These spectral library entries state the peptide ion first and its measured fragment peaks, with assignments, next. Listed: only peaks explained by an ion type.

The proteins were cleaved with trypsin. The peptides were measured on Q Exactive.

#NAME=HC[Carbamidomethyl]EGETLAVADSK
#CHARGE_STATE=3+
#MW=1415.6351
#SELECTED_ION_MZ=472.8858
# m/e, Intensity, assignment
129.102, 100, y1-H2O
234.144, 55, y2
590.315, 54, y6
110.071, 51, imm H
420.209, 41, y4
696.233, 34, b6-H2O
147.113, 32, y1
519.276, 31, y5
714.247, 28, b6
613.200, 25, b5
298.096, 21, b2
130.086, 16, y1-NH3
349.171, 15, y3
827.331, 13, b7
484.160, 12, b4
102.055, 5, imm E
898.360, 5, b8
703.399, 5, y7
216.134, 4, y2-H2O
409.127, 4, b3-H2O
Confidence: 0.99

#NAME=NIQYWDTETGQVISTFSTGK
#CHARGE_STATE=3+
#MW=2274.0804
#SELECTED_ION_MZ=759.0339
# m/e, Intensity, assignment
840.447, 100, y8
727.359, 95, y7
200.140, 90, a2
120.081, 71, imm F
173.129, 60, internal IS-CO
356.194, 43, b3
129.102, 40, y1-H2O
136.076, 37, imm Y
228.134, 37, b2
201.123, 35, internal IS
939.510, 34, y9
640.331, 31, y6
392.211, 30, y4
519.256, 17, b4
305.181, 16, y3
539.281, 16, y5
101.071, 15, imm Q
147.113, 15, y1
186.088, 15, internal GQ
183.112, 14, internal IS-H2O
287.137, 13, internal TGQ
159.091, 13, imm W
102.055, 13, imm E
204.133, 10, y2
130.086, 9, y1-NH3
Confidence: 0.99